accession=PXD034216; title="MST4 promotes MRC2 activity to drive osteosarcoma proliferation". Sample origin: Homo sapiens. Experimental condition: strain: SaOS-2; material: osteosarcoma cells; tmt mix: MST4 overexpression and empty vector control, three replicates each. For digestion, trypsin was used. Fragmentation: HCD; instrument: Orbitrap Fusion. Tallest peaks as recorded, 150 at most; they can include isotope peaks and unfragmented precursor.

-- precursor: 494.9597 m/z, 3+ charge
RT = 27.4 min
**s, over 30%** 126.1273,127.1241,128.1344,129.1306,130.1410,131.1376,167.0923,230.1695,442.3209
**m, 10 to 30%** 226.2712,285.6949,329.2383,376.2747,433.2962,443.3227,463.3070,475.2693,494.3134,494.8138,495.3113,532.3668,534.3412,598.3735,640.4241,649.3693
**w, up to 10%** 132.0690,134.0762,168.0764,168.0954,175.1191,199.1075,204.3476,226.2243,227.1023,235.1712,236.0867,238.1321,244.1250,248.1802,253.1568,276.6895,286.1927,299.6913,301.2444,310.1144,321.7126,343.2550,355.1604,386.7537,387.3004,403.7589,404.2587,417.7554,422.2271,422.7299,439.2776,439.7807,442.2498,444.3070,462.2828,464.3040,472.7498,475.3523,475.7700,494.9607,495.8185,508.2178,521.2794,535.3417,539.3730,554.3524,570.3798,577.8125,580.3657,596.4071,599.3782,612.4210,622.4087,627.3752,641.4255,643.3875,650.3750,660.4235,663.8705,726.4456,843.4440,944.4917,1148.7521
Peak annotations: y1 376.27 | y2 463.31 | y3 534.34 | y4 649.37 | y5 843.44 | y5++ 422.23 | y6 944.49 | y6++ 472.75 | y7++ 521.28 | y8++ 577.81 | b1 329.24 | b2 442.32 | b3 539.37 | b4 640.42 | b5++ 417.76 | b6++ 475.27 | b4-H2O 622.41 | a1 301.24 | p+++ 494.96 | intact tag 230.17 | reporter 126.13 | reporter 127.12 | reporter 128.13 | reporter 129.13 | reporter 130.14 | reporter 131.14 | y5++ 13C 422.73 | b2 13C 443.32 | b6++ 13C 475.77 | y3 13C 535.34 | b4 13C 641.43 | y4 13C 650.38
Match: (+229.16)-VLPTH(+57.02)DASK(+229.16)
Match probability: 0.90
PTMs: a TMT 6/10/11-plex tag on the N-terminus, carbamidomethylation on H5 and a TMT 6/10/11-plex tag on K9; Molecular formula: C60[13C]8H113N15[15N]2O19; Calculated monoisotopic mass: 1481.8608 Da; Mass error: -2.4 ppm; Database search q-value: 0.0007; Species: Homo sapiens; Neutral mass: 1481.857 Da